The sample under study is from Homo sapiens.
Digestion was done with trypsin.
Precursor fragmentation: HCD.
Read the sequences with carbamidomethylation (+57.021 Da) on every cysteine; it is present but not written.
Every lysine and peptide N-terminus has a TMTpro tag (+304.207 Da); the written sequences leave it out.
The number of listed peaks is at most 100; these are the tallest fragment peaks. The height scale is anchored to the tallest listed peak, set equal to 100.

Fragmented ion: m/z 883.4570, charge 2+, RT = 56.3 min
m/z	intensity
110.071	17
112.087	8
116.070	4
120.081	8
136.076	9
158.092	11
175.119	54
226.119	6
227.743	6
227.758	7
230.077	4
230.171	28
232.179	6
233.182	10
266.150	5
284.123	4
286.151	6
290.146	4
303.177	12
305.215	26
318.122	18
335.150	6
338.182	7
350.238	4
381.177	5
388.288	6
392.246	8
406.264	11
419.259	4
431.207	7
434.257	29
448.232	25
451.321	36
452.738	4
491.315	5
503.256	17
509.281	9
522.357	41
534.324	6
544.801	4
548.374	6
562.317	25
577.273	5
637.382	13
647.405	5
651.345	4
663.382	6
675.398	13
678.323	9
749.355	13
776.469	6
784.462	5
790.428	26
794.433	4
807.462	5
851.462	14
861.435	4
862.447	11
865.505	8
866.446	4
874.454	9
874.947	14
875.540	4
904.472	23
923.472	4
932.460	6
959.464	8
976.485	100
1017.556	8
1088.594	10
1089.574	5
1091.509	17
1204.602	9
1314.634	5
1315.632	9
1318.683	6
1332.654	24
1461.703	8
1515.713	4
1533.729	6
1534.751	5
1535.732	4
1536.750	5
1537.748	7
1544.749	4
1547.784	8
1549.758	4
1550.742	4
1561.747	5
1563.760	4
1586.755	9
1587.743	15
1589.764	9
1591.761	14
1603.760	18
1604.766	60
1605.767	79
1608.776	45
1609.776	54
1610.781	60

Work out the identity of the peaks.
175.119	y1
335.150	y2
448.232	y3
577.273	y4
678.323	y5
749.355	y6
862.447	y7
976.485	y8
1091.509	y9
1204.602	y10
1332.654	y11
434.257	b1
562.317	b2
675.398	b3
790.428	b4
904.472	b5
1017.556	b6
1088.594	b7
1318.683	b9
158.092	y1-NH3
318.122	y2-NH3
431.207	y3-NH3
959.464	y8-NH3
1314.634	y11-H2O
1315.632	y11-NH3
406.264	a1
534.324	a2
647.405	a3
874.454	prec-H2O^2+
874.947	prec-NH3^2+
112.087	imm(R-NH3)
305.215	tag ion

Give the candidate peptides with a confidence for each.
1. EQIDNLATELCR - 0.99

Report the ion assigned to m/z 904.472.
m/z 904.472, ion b5, the first 5 residues (EQIDN), charge 1+.

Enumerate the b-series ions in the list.
b1, b2, b3, b4, b5, b6, b7 and b9.